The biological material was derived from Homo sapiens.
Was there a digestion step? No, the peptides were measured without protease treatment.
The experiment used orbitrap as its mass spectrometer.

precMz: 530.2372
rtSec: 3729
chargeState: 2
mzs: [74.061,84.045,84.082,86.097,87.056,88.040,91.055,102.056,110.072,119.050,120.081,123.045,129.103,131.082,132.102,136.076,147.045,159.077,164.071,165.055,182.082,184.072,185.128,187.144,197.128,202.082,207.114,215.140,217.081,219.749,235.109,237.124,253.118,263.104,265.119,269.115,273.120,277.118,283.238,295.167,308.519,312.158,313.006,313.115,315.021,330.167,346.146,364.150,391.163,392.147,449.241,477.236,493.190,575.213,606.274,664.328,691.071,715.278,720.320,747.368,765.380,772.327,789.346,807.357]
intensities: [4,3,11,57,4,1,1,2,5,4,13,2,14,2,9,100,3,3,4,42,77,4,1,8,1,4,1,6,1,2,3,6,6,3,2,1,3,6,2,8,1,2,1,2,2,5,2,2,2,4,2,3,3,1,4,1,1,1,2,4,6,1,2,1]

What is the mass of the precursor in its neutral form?
Multiplying (m/z − 1.00728) by 2 gives a neutral mass of 1058.460 Da.

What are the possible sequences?
LTDFENSAY
Match confidence: confident, 99%
Alternative assignments: n/a

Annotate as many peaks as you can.
Imm-T	74.061
Imm-E-H2O	84.045
Imm-L/I	86.097
Imm-N	87.056
Imm-D	88.040
Imm-E	102.056
Imm-F	120.081
SA-CO internal	131.082
Imm-Y	136.076
SA internal	159.077
y1-H2O	164.071
y1	182.082
NS-H2O internal	184.072
a2	187.144
b2-H2O	197.128
NS internal	202.082
b2	215.140
TD internal	217.081
y2-H2O	235.109
y2	253.118
DF internal	263.104
NSA internal	273.120
FE internal	277.118
b3-H2O	312.158
b3	330.167
TDF internal	364.150
FEN internal	391.163
DFE internal	392.147
a4	449.241
b4	477.236
b5	606.274
b6	720.320
b7-H2O	789.346
b7	807.357

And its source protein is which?
Glutamate--cysteine ligase catalytic subunit (GCLC, P48506), residues 433 to 441.